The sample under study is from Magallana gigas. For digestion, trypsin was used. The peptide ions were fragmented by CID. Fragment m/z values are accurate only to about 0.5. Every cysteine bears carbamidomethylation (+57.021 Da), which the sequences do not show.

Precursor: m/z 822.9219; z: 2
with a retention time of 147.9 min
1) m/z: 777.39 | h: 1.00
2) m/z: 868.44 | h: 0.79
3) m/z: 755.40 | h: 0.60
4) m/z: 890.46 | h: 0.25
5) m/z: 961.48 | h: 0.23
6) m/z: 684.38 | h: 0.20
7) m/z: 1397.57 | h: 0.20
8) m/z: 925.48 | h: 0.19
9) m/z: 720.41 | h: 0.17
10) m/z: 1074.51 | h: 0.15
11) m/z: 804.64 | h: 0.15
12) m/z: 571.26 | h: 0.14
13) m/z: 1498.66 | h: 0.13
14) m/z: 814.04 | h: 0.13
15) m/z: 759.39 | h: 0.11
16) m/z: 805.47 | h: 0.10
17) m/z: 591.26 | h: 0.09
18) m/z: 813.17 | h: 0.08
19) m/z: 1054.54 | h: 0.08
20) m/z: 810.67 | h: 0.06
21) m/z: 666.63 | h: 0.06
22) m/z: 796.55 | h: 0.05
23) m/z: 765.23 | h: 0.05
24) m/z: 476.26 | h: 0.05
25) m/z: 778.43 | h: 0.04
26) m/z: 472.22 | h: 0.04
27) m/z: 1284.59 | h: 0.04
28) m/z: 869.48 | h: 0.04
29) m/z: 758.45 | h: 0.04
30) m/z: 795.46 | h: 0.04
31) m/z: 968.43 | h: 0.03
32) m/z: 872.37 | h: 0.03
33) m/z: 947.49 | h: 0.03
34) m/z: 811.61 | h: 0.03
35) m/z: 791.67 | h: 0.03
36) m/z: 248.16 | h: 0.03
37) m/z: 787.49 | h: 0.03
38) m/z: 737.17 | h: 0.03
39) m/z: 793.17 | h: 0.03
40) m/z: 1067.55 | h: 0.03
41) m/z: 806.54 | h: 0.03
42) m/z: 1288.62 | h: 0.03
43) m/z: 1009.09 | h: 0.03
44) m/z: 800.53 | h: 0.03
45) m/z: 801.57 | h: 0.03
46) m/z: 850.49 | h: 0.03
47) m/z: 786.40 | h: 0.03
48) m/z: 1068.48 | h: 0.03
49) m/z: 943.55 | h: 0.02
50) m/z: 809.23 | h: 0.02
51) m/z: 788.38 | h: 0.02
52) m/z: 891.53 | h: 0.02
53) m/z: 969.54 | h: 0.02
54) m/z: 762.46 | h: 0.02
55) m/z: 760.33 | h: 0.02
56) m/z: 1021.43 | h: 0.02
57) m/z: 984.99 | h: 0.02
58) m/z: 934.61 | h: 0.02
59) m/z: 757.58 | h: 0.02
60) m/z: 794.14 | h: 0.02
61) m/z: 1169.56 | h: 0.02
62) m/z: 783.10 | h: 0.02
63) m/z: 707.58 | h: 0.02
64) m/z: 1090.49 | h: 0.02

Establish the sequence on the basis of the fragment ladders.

The neutral mass is 1643.829 Da for the 2+ precursor at m/z 822.9219.

y ladder, starting at 19.018 for water plus a proton, read from the C-terminus:
y2 248.16: +229.14 = a gap consistent with D + N, or K/Q + T
y4 476.26: +228.10 = a gap consistent with D + L/I, or E + V, or M + P, or N + N
y5 591.26: +115.00 = D
y6 720.41: +129.15 = E
y7 777.39: +56.98 = G
y8 890.46: +113.07 = L/I
y9 961.48: +71.02 = A
y10 1074.51: +113.03 = L/I
y12 1288.62: +214.11 = a gap consistent with D + V, or L/I + T
From the final y ion to the whole peptide (MH+): 356.22 = a gap (residues unknown)

From a start of one proton (1.007), the b ions read from the N-terminal end:
b ion 472.22: +471.21 = a gap (residues unknown)
b ion 571.26: +99.04 = V
b ion 684.38: +113.12 = L/I
b ion 755.40: +71.02 = A
b ion 868.44: +113.04 = L/I
b ion 925.48: +57.04 = G
b ion 1054.54: +129.06 = E
b ion 1169.56: +115.02 = D
b ion 1284.59: +115.03 = D
b ion 1397.57: +112.98 = L/I
b ion 1498.66: +101.09 = T
MH+ - H2O - last b ion: 128.17 = K/Q

Across the two ladders, b 472.22 to the complement of y 1288.62: 115.00 = D

From these steps alone: <356.22>DVLALGEDDLT(K/Q). Leu and Ile weigh the same, so both are written L.

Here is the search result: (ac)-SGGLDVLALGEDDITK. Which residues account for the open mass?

(ac)-SGGL accounts for the 356.22 gap (calc. 356.170).
Peptide mass: 1643.825 Da (calculated).

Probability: 0.99
Peak identities: 248.16 = y2, 472.22 = b5, 476.26 = y4, 571.26 = b6, 591.26 = y5, 684.38 = b7, 720.41 = y6, 755.40 = b8, 758.45 = y15 2+, 759.39 = y7-H2O, 777.39 = y7, 778.43 = y7 M+1, 814.04 = parent-H2O 2+, 850.49 = b9-H2O, 868.44 = b9, 869.48 = b9 M+1, 872.37 = y8-H2O, 890.46 = y8, 891.53 = y8 M+1, 925.48 = b10, 943.55 = y9-H2O, 961.48 = y9, 1054.54 = b11, 1074.51 = y10, 1169.56 = b12, 1284.59 = b13, 1288.62 = y12, 1397.57 = b14, 1498.66 = b15